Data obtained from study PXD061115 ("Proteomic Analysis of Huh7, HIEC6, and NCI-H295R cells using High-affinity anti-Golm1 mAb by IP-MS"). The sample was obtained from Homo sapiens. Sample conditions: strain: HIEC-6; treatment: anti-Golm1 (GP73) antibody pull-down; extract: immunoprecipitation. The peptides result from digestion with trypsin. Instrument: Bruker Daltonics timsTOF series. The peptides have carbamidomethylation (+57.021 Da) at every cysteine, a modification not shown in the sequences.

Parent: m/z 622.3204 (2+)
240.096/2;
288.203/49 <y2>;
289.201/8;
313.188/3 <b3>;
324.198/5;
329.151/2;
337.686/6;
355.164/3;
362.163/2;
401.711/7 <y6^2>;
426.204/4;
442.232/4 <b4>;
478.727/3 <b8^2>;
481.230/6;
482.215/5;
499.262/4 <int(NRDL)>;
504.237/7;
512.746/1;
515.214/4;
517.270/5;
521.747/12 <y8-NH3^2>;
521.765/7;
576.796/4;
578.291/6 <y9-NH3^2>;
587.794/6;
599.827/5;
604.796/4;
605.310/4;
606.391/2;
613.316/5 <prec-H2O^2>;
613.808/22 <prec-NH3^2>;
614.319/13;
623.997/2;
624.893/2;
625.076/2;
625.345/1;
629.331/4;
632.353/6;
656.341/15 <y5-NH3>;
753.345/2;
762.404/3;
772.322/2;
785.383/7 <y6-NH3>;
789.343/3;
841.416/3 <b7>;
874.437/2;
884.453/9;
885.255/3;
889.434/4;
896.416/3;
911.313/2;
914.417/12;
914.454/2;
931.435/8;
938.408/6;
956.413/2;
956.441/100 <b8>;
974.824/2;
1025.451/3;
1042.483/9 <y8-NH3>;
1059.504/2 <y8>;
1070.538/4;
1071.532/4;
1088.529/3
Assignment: ALQEENRDLR
Est. probability: 0.90
PTMs: none
Theoretical neutral mass: 1242.6317 Da
Precursor mass error: -4.4 ppm
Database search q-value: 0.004
Measured neutral mass: 1242.626 Da
Order not fixed by the main ion series: A1-L2, E5-R7, L9-R10